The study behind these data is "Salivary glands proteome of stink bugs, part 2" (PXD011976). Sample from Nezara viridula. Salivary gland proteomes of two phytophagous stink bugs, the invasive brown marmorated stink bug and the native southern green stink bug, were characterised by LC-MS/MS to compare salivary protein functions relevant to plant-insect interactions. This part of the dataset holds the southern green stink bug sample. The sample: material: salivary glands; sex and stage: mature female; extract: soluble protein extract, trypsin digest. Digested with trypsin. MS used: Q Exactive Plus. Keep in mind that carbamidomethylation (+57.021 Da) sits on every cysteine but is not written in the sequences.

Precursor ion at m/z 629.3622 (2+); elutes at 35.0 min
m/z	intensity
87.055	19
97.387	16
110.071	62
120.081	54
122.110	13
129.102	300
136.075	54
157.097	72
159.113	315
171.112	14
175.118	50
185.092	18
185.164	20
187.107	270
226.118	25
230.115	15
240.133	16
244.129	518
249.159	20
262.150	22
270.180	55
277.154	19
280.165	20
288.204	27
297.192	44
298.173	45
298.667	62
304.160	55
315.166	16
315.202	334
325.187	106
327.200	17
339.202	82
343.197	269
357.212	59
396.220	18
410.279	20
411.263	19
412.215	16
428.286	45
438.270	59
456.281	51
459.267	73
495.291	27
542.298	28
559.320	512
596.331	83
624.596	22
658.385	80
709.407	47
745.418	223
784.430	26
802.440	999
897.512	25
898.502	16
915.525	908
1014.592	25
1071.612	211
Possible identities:
* SVGVLGSVPSISR (99%)
PTMs: none | Calculated monoisotopic mass: 1256.7089 Da | Matched intensity: 87% | Bond coverage: 9 of 12 | Protein: Cytosol aminopeptidase domain-containing protein (NEZAVI_LOCUS5220, A0A9P0H4J2) | Measured neutral mass: 1256.710 Da | Order not fixed by the main ion series: S1-V2, P9-I11
Annotated peaks: 129.102 [internal VG-CO], 157.097 [internal VG], 159.113 [a2], 171.112 [internal LG], 175.118 [y1], 185.092 [internal PS], 187.107 [b2], 226.118 [b3-H2O], 244.129 [b3], 262.150 [y2], 270.180 [internal GVL], 280.165 [internal PSI-H2O], 298.173 [internal PSI], 315.202 [a4], 325.187 [b4-H2O], 327.200 [internal GVLG], 343.197 [b4], 357.212 [internal VLGS], 428.286 [a5], 438.270 [b5-H2O], 456.281 [b5], 495.291 [b6-H2O], 542.298 [y5-NH3], 559.320 [y5], 658.385 [y6], 745.418 [y7], 784.430 [y8-H2O], 802.440 [y8], 897.512 [y9-H2O], 898.502 [y9-NH3], 915.525 [y9], 1014.592 [y10], 1071.612 [y11]